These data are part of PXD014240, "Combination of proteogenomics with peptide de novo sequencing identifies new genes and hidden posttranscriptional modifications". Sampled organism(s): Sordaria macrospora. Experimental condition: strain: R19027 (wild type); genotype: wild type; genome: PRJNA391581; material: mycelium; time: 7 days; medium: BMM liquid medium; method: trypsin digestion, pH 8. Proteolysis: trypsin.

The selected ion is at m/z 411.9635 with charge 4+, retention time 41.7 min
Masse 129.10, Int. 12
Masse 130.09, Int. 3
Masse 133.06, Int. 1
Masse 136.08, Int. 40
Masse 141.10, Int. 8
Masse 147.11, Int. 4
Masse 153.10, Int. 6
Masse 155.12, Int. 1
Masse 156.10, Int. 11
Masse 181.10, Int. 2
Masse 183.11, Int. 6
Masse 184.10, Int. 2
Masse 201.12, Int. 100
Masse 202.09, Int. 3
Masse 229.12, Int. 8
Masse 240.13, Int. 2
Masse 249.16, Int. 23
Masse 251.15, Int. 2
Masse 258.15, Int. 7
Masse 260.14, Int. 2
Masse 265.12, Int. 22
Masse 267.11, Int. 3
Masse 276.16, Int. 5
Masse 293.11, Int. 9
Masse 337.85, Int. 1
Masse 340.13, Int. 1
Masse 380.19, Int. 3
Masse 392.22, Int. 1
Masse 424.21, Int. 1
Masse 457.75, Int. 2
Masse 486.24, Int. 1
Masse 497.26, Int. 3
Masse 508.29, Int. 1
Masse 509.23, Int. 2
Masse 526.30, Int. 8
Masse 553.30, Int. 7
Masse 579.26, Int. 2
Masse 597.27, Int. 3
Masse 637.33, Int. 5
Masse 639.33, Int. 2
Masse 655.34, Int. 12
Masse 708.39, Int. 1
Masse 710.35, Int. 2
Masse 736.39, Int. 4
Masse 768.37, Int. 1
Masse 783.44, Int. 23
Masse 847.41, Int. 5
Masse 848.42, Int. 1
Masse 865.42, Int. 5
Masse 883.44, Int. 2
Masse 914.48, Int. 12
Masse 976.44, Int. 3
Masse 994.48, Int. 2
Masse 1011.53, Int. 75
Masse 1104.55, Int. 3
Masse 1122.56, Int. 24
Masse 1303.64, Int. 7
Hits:
* DILYEPMKELHEK: 99%
Modified residues: none; Chemical formula: C74H117N17O23S; Calculated monoisotopic mass: 1643.8229 Da; Bonds covered: 9 of 12; Measured neutral mass: 1643.825 Da
Fragment assignments: 129.10 y1-H2O | 130.09 y1-NH3 | 136.08 immonium Y | 147.11 y1 | 201.12 a2 | 229.12 b2 | 251.15 LH internal | 258.15 y2-H2O | 260.14 MK internal | 265.12 YE-CO internal | 267.11 HE internal | 276.16 y2 | 293.11 YE internal | 337.85 y8(3+) | 380.19 ELH internal | 392.22 y6(2+) | 457.75 y7(2+) | 486.24 EPMK internal | 497.26 y8-H2O(2+) | 508.29 y4-H2O | 509.23 ELHE internal | 526.30 y4 | 637.33 y5-H2O | 655.34 y5 | 783.44 y6 | 914.48 y7 | 1011.53 y8 | 1122.56 y9-H2O | 1303.64 y10